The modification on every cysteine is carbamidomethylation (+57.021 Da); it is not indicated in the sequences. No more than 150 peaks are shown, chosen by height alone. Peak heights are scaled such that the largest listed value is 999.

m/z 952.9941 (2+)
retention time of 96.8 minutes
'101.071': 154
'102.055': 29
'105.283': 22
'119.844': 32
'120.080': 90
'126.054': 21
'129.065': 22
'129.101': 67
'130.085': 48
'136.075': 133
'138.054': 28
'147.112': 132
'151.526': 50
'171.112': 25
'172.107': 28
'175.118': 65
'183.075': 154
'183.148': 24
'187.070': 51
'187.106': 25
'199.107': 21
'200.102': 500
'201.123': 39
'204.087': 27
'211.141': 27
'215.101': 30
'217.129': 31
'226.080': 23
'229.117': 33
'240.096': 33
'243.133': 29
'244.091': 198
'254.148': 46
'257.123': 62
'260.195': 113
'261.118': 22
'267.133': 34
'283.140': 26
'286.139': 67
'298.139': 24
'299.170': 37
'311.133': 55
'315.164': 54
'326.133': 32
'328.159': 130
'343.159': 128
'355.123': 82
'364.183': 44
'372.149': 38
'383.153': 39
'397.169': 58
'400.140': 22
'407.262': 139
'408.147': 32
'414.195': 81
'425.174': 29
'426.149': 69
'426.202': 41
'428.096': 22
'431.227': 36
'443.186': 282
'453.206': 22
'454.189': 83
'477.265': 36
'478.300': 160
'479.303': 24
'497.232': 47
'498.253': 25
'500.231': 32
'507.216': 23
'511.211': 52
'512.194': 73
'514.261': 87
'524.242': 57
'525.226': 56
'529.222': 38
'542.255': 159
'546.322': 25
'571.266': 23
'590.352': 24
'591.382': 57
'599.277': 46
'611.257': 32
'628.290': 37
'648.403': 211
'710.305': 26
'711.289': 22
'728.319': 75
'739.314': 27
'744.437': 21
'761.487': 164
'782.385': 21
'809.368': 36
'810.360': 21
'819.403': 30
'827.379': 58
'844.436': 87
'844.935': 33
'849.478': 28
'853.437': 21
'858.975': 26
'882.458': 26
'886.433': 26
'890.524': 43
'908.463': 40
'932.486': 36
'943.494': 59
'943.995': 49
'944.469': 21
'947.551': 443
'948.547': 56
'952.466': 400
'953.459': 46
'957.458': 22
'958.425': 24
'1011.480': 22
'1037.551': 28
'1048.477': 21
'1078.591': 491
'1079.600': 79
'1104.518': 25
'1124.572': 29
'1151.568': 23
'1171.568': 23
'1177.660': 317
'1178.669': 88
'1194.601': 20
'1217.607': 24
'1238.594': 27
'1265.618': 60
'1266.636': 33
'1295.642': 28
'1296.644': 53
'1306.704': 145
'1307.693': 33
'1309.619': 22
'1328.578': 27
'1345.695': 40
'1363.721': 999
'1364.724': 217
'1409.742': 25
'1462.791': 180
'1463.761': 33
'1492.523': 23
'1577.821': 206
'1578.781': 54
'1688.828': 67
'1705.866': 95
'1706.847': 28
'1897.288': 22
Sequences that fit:
* AQQDVGEVMGELGLAFIK | very high
PTMs: none
Elemental formula: C84H137N21O27S
Precursor error: +1.2 ppm
Explained intensity: 68%
Backbone bonds with an ion: 16 of 17
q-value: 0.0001
Organism: Marchantia polymorpha
Annotated peaks:
- y1 +K, 147.11
- y2 +I, 260.20
- y3 +F, 407.26
- y4 +A, 478.30
- y5 +L, 591.38
- y6 +G, 648.40
- y7 +L, 761.49
- y8 +E, 890.52
- y9 +G, 947.55
- y10 +M, 1078.59
- y11 +V, 1177.66
- y12 +E, 1306.70
- y13 +G, 1363.72
- y14 +V, 1462.79
- y15 +D, 1577.82
- y16 +Q, 1705.87
- y16++, 853.44
- b2 +AQ, 200.10
- b3 +Q, 328.16
- b4 +D, 443.19
- b5 +V, 542.26
- b6 +G, 599.28
- b7 +E, 728.32
- b8 +V, 827.38
- b9 +M, 958.43
- y1-H2O, 129.10
- y1-NH3, 130.09
- y16-H2O++, 844.44
- y17-H2O++, 908.46
- b2-NH3, 183.08
- b3-NH3, 311.13
- b4-H2O, 425.17
- b5-H2O, 524.24
- b5-NH3, 525.23
- b7-H2O, 710.31
- b7-NH3, 711.29
- b8-H2O, 809.37
- b8-NH3, 810.36
- a2, 172.11
- a5, 514.26
- p-NH3++, 944.47
- int(LG), 171.11
- int(GE), 187.07
- int(DV-CO), 187.11
- int(EV-CO), 201.12
- int(DV), 215.10
- int(EV), 229.12
- int(EL), 243.13
- int(QD), 244.09
- int(QQ), 257.12
- int(VGE), 286.14
- int(QDV), 343.16
- int(QQD), 372.15
- imm(Q), 101.07
- imm(E), 102.06
- imm(F), 120.08
- y4 iso1, 479.30
- y16-H2O++ iso1, 844.94
- y9 iso1, 948.55
- y10 iso1, 1079.60
- y11 iso1, 1178.67
- y13 iso1, 1364.72

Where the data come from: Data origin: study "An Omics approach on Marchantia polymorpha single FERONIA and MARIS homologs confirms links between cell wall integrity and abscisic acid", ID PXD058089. The material is from Marchantia polymorpha. The protein sample was treated with trypsin for digestion. Note that the data were acquired on Q Exactive Plus with HCD fragmentation.